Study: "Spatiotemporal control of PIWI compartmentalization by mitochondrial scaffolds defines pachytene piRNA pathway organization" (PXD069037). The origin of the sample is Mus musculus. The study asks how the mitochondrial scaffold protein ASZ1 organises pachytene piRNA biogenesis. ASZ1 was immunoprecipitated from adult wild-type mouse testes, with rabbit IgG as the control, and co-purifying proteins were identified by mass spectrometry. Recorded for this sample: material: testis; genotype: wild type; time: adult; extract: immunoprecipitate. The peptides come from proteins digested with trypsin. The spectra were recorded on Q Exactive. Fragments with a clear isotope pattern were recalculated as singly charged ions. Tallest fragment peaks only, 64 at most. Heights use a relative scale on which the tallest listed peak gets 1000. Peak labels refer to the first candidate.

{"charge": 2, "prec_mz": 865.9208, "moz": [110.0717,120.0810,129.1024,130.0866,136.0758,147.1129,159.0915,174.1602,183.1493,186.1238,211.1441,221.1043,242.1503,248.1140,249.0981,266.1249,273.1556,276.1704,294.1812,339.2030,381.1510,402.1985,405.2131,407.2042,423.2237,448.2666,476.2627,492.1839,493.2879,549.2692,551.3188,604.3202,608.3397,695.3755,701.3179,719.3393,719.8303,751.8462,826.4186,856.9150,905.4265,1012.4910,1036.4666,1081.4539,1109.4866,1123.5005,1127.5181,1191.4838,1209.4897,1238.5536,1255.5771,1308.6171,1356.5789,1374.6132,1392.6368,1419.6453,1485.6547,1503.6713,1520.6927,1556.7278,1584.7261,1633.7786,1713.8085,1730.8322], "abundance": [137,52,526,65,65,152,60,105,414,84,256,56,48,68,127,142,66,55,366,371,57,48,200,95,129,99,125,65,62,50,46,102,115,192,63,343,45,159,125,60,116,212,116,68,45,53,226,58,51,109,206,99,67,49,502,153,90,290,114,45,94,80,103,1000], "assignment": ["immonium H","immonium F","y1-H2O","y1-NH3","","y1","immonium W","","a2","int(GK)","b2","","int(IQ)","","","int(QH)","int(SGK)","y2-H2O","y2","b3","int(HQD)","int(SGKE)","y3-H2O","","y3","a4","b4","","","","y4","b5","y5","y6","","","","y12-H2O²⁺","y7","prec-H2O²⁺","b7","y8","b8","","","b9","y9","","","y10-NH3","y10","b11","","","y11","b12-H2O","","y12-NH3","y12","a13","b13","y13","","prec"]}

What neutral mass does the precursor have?
1729.827 Da. Working: subtract the proton mass 1.00728 from the m/z, then multiply by 2.

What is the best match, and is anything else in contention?
PIQHQDWMSGKEFK (confidence 0.99)

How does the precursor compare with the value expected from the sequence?
Calc. m/z 865.9196, error +1.4 ppm.

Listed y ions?
y1, y2, y3, y4, y5, y6, y7, y8, y9, y10, y11, y12 and y13.

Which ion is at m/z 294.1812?
The peak at m/z 294.1812 is y2: the last 2 residues (FK), charge 1+.